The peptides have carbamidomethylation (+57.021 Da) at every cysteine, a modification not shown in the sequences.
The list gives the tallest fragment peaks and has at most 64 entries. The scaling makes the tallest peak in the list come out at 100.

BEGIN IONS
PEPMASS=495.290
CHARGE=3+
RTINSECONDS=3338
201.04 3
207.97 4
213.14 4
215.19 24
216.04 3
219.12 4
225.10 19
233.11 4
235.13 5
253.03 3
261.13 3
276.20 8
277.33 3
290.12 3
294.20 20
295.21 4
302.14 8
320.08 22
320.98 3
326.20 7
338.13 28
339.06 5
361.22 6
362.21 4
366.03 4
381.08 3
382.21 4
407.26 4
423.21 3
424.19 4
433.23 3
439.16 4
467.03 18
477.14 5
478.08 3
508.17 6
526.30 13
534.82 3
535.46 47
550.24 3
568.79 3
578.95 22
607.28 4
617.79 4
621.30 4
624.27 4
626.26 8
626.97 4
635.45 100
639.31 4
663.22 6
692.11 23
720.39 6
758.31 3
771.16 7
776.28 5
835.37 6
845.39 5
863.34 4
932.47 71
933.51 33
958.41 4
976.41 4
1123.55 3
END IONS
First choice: TLLSHPDLLSIFK
Certainty: 0.99
PTMs: none | Formula: C70H114N16O19 | Calculated monoisotopic mass: 1482.8446 Da | Bond coverage: 10 of 12 | Source protein: Uncharacterized protein YtbQ (ytbQ, P53560) | Location: 190-202 | Protein's organism: Bacillus subtilis | Order not shown by the fragments: L9-S10, F12-K13
Fragment ions:
y11²⁺: 635.45
y8: 932.47
y9²⁺: 535.46
y8+i: 933.51
b2: 215.19
y12²⁺: 692.11
y10²⁺: 578.95
y2: 294.20
y8²⁺: 467.03
y9-H2O²⁺: 526.30
y2-H2O: 276.20
y11-H2O²⁺: 626.26
y7: 835.37
y6: 720.39
b8²⁺: 439.16
y3: 407.26
y5: 607.28

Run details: Sample: Bacillus subtilis subsp. subtilis NCIB 3610 = ATCC 6051 = DSM 10. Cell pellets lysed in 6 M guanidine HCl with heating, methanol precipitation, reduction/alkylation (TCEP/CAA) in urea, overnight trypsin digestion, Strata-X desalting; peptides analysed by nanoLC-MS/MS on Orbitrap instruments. The proteins underwent trypsin digestion. The data were collected using HCD fragmentation. MS2 resolution: low (0.5 m/z tolerance).